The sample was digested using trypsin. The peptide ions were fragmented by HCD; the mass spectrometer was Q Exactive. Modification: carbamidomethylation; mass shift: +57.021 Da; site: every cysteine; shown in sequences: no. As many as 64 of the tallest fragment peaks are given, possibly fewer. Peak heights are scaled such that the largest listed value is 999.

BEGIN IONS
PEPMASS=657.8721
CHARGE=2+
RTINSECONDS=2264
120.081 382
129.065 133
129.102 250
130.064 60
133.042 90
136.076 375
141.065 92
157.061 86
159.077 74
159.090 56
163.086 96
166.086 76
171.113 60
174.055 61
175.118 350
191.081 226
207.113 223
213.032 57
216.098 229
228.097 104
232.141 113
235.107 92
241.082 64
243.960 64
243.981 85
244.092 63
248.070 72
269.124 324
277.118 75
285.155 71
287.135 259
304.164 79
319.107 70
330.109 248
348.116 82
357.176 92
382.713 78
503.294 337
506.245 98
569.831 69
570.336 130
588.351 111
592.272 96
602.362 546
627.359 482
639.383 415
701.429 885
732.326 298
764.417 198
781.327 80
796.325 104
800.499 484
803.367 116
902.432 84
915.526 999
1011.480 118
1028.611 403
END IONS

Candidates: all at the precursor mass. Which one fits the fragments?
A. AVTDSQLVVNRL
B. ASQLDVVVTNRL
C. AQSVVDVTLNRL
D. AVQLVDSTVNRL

Option: B; peptide: ASQLDVVVTNRL.

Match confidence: 99%
Peak assignments: 503.29 = y_4, 602.36 = y_5, 701.43 = y_6, 800.50 = y_7, 915.53 = y_8, 1028.61 = y_9, 159.08 = b_2, 287.14 = b_3, 569.83 = y_10-H2O^2+, 141.07 = b_2-H2O, 269.12 = b_3-H2O, 216.10 = SQ internal, 357.18 = QLD internal